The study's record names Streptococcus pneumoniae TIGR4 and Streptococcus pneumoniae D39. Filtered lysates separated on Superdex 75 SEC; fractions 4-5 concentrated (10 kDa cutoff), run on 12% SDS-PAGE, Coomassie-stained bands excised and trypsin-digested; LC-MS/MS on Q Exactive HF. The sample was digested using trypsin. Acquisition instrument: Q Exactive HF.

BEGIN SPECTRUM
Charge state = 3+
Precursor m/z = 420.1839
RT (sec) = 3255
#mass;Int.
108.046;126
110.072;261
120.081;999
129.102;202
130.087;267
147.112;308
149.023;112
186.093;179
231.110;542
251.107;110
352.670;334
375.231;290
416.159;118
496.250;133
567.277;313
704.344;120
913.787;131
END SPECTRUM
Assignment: EFDYHASFDK
Confidence: 90%
Close rivals: none in contention
Formula: C58H75N13O19 | Precursor mass error: -0.3 ppm | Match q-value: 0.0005 | From protein: Septation ring formation regulator EzrA (ezrA, Q04L94) | Position in protein: 537-546 | Taxon: Streptococcus pneumoniae | Precursor neutral mass: 1257.530 Da
Peak annotations:
110.072	imm. H
120.081	imm. F
129.102	y1-H2O+
130.087	y1-NH3+
147.112	y1+
352.670	y6++
496.250	y4+
567.277	y5+
704.344	y6+